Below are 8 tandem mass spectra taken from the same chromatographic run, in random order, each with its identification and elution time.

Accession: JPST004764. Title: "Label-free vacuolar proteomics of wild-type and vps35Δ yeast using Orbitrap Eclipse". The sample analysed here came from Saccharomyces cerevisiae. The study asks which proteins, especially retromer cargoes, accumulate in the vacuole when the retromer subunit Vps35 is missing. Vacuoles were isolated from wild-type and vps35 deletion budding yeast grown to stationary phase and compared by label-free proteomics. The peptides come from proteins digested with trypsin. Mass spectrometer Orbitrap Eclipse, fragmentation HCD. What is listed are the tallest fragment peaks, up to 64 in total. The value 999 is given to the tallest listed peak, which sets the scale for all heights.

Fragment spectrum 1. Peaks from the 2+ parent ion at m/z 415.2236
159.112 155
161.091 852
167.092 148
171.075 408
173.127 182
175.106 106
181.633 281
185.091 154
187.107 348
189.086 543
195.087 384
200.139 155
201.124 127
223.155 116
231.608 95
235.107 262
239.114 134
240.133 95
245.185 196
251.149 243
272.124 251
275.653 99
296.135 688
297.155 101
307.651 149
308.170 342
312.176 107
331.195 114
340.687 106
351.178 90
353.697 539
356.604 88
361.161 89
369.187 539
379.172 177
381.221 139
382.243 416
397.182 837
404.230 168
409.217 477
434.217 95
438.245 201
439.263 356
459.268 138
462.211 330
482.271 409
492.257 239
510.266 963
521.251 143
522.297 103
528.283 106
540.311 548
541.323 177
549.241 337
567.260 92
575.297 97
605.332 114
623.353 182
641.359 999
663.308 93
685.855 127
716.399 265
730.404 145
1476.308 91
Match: STTTGHLI
Probability correct: 0.99
Alternative assignments: nothing close
Identified fragments: 245.185 = y2, 382.243 = y3, 439.263 = y4, 540.311 = y5, 641.359 = y6, 189.086 = b2, 522.297 = y5-H2O, 623.353 = y6-H2O, 312.176 = y6-H2O²⁺, 171.075 = b2-H2O, 272.124 = b3-H2O, 161.091 = a2, 296.135 = internal TGH, 308.170 = internal GHL, 397.182 = internal TTGH, 409.217 = internal TGHL
Elution time: 15.3 minutes

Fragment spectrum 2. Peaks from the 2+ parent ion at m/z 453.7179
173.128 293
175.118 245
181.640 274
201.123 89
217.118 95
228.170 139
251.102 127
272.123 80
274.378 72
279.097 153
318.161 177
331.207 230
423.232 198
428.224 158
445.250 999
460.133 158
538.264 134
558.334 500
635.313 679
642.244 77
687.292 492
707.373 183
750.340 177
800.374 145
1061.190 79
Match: GVDPDFTR
Probability correct: 0.99
Alternative assignments: nothing close
Identified fragments: 175.118 = y1, 423.232 = y3, 538.264 = y4, 635.313 = y5, 318.161 = y5²⁺, 750.340 = y6, 272.123 = b3
Elution time: 19.7 minutes

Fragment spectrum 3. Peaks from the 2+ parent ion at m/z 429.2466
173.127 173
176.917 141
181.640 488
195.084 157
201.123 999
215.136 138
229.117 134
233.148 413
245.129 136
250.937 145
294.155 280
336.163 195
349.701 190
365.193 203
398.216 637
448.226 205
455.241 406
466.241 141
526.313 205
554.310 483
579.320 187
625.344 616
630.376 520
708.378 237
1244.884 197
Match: FIHGVATL
Probability correct: 0.98
Alternative assignments: nothing close
Identified fragments: 233.148 = y2, 398.216 = b3, 455.241 = b4, 554.310 = b5, 625.344 = b6, 215.136 = y2-H2O, 579.320 = y6-H2O, 708.378 = b7-H2O, 526.313 = a5, 294.155 = internal HGV, 365.193 = internal HGVA
Elution time: 33.2 minutes

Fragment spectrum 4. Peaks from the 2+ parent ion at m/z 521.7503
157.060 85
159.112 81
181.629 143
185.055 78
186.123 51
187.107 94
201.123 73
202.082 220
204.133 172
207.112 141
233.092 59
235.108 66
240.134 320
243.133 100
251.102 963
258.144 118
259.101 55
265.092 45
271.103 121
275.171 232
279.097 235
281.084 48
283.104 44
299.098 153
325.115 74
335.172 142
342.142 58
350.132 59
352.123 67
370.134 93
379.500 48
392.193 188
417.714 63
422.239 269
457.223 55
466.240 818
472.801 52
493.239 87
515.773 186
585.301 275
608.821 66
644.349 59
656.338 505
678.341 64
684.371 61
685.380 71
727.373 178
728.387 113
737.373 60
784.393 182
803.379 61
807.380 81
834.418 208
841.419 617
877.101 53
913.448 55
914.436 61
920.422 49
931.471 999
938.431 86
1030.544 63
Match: SNGGAAYFAGK
Probability correct: 0.99
Alternative assignments: nothing close
Identified fragments: 204.133 = y2, 275.171 = y3, 422.239 = y4, 585.301 = y5, 656.338 = y6, 727.373 = y7, 784.393 = y8, 841.419 = y9, 202.082 = b2, 259.101 = b3, 186.123 = y2-H2O, 187.107 = y2-NH3, 258.144 = y3-NH3, 938.431 = y10-NH3, 185.055 = b2-NH3, 299.098 = b4-NH3, 370.134 = b5-NH3
Elution time: 16.3 minutes

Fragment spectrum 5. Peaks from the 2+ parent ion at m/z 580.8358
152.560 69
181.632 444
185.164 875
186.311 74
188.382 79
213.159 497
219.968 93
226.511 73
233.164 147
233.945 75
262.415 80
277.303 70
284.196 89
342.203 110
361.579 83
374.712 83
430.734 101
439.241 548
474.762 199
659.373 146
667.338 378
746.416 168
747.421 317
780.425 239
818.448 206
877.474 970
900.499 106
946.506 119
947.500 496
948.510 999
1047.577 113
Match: IVAPLTDRYI
Probability correct: 0.99
Alternative assignments: nothing close
Identified fragments: 667.338 = y5, 780.425 = y6, 877.474 = y7, 439.241 = y7²⁺, 948.510 = y8, 474.762 = y8²⁺, 1047.577 = y9, 213.159 = b2, 284.196 = b3, 185.164 = a2
Elution time: 43.7 minutes

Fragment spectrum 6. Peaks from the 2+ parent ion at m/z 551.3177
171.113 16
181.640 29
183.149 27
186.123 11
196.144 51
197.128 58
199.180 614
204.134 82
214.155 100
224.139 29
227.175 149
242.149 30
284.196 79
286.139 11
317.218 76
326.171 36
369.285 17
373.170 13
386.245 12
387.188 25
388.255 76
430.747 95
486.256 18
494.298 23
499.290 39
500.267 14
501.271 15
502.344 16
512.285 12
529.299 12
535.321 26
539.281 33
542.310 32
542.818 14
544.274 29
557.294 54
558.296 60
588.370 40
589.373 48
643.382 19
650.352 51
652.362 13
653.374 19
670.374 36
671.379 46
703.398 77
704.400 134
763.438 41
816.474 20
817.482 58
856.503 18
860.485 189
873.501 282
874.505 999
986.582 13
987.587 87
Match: QLPLDFALGK
Probability correct: 0.99
Alternative assignments: nothing close
Identified fragments: 204.134 = y2, 317.218 = y3, 388.255 = y4, 535.321 = y5, 650.352 = y6, 763.438 = y7, 860.485 = y8, 430.747 = y8²⁺, 242.149 = b2, 186.123 = y2-H2O, 224.139 = b2-H2O, 214.155 = a2, 542.310 = prec-H2O²⁺
Elution time: 52.7 minutes

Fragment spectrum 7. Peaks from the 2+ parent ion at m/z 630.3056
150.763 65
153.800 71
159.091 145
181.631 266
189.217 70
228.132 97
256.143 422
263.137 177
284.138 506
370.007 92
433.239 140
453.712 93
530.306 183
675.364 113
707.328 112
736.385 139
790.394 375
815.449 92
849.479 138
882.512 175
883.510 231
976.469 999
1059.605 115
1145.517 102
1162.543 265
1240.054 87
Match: PWWDEISAGAK
Probability correct: 0.99
Alternative assignments: nothing close
Identified fragments: 433.239 = y5, 675.364 = y7, 790.394 = y8, 976.469 = y9, 1162.543 = y10, 284.138 = b2, 1145.517 = y10-NH3, 256.143 = a2, 159.091 = Imm-W
Elution time: 51.4 minutes

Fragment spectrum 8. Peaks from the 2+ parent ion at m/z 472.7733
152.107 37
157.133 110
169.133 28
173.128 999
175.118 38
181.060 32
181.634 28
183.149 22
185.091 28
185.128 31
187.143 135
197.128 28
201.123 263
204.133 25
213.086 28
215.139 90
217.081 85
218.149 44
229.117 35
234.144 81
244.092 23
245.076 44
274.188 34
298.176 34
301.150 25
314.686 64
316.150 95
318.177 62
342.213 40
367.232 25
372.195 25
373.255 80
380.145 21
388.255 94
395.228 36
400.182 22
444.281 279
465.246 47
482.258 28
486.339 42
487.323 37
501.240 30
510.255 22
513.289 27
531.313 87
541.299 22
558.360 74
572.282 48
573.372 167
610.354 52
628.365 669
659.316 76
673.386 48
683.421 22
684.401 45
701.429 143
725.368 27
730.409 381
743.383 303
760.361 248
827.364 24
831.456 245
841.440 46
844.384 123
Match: LTGDAVGIAK
Probability correct: 0.99
Alternative assignments: nothing close
Identified fragments: 218.149 = y2, 388.255 = y4, 487.323 = y5, 558.360 = y6, 673.386 = y7, 730.409 = y8, 831.456 = y9, 215.139 = b2, 201.123 = y2-NH3, 197.128 = b2-H2O, 187.143 = a2, 244.092 = internal GDA
Elution time: 18.6 minutes